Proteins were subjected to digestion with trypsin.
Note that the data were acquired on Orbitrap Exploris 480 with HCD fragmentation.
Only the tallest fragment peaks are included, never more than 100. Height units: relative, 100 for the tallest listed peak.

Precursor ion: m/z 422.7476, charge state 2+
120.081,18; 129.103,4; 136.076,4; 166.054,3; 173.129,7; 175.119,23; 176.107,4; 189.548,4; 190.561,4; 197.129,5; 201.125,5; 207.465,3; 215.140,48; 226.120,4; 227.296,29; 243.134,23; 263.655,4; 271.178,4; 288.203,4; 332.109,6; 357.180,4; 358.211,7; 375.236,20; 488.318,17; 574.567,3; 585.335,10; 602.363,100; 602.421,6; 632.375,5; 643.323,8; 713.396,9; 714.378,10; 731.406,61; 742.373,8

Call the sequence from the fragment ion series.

At charge 2+, a precursor m/z of 422.7476 gives a neutral mass of 843.481 Da.

y-ion ladder, read starting at the C-terminus, from H2O plus a proton (19.018):
y1 175.119: +156.101 = R
y2 288.203: +113.084 = L/I
y3 375.236: +87.033 = S
y4 488.318: +113.082 = L/I
y5 602.363: +114.045 = N
y6 731.406: +129.043 = E
From the last y ion to the intact peptide (MH+): 113.08 = L/I

The b series is read from the N-terminus and starts from a proton (1.007):
b2 243.134: +242.127 = a gap consistent with E + L/I, or K + N
b3 357.180: +114.046 = N

The peptide in the match is LENLSLR, at 843.481 Da by calculation. The ladders do not distinguish L from I.

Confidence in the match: 0.95
Fragment ions: 175.119: y1+ | 288.203: y2+ | 375.236: y3+ | 488.318: y4+ | 602.363: y5+ | 731.406: y6+ | 243.134: b2+ | 357.180: b3+ | 271.178: y2-NH3+ | 358.211: y3-NH3+ | 585.335: y5-NH3+ | 713.396: y6-H2O+ | 714.378: y6-NH3+ | 215.140: a2+ | 173.129: LS-CO internal | 201.125: LS internal